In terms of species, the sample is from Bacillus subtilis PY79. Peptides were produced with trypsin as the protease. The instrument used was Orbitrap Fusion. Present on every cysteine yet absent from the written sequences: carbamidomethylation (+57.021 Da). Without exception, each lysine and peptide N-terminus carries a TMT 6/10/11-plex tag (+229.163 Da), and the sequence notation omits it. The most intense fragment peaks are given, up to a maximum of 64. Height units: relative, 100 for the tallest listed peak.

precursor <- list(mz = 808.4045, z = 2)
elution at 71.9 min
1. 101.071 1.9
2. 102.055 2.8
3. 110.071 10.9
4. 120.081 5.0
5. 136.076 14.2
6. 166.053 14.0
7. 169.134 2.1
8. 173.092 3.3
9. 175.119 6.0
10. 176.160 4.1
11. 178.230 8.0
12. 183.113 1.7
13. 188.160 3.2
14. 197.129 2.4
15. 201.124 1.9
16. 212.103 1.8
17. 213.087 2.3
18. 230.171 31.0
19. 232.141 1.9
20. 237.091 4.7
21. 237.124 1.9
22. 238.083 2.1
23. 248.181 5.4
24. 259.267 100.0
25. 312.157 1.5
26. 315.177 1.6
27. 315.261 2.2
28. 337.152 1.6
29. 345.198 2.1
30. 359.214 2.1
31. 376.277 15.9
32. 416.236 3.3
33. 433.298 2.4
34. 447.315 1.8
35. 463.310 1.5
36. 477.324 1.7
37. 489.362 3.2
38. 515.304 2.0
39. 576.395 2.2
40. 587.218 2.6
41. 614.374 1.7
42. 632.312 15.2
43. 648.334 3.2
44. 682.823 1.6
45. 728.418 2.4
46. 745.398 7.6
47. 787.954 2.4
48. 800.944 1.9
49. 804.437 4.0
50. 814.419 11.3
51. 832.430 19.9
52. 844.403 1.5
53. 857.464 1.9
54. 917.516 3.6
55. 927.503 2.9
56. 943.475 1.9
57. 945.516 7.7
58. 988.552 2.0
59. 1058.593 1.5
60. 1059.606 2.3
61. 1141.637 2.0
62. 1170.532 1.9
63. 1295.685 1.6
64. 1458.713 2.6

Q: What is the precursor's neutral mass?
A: Multiplying (m/z − 1.00728) by 2 gives a neutral mass of 1614.794 Da.

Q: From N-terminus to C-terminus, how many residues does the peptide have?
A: A total of 13 residues.

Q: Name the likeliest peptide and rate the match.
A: EGTDLSIITYGAM(+15.99)
Assignment confidence: 0.99

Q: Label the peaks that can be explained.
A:
imm. E 102.055
imm. Y 136.076
y1 166.053
y2-64 173.092
tag ion 230.171
y2 237.091
b1 359.214
b2 416.236
b4 632.312
b5 745.398
a6 804.437
b6-18 814.419
b6 832.430
a7 917.516
b7-18 927.503
b7 945.516
b8 1058.593
b9-18 1141.637

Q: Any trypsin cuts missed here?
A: The peptide contains none.